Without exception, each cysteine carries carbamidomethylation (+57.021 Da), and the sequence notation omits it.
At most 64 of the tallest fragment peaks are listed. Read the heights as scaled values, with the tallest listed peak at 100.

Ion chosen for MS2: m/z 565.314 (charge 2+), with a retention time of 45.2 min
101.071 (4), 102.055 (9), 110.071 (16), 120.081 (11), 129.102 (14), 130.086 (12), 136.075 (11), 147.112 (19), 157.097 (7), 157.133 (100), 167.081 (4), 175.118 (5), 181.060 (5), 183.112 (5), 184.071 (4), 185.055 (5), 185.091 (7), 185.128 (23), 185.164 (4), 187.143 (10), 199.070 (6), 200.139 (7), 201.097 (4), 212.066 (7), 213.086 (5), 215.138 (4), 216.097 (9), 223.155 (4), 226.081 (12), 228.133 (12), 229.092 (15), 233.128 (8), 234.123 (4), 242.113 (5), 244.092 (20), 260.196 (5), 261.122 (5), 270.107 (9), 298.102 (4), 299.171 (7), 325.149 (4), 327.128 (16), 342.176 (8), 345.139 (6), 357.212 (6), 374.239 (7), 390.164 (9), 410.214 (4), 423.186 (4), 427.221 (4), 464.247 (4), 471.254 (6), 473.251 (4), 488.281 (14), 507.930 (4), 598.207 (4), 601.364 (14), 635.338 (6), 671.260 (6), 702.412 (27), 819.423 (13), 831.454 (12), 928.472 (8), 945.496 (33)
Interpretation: AINETINNIK (0.99)
Mods: none
Molecular formula: C48H84N14O17
Calculated monoisotopic mass: 1128.6139 Da
Matched intensity: 69%
Cleavages seen: 8 of 9
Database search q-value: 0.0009
Ions assigned: 102.055 = imm(E); 129.102 = y1-H2O+; 130.086 = y1-NH3+; 147.112 = y1+; 157.133 = a2+; 185.128 = b2+; 187.143 = internal TI-CO; 200.139 = internal IN-CO; 201.097 = internal NN-CO; 215.138 = internal TI; 216.097 = internal NE-CO; 226.081 = internal NE-H2O; 228.133 = internal IN; 229.092 = internal NN; 244.092 = internal NE; 260.196 = y2+; 299.171 = b3+; 327.128 = internal NET-H2O; 342.176 = internal INN; 345.139 = internal NET; 357.212 = y3-NH3+; 374.239 = y3+; 464.247 = y8-H2O++; 471.254 = y4-NH3+; 473.251 = y8++; 488.281 = y4+; 601.364 = y5+; 702.412 = y6+; 831.454 = y7+; 928.472 = y8-NH3+; 945.496 = y8+

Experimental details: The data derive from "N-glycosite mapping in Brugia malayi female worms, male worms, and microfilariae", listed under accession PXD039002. Taxon: Brugia malayi. Conditions of this sample: material: microfilariae; time: microfilariae; treatment: PNGase F deglycosylation in 18O water; extract: total tryptic peptides (no enrichment). Peptides were generated by digestion with trypsin. Mass spectrometer: Q Exactive. Fragmentation method: HCD.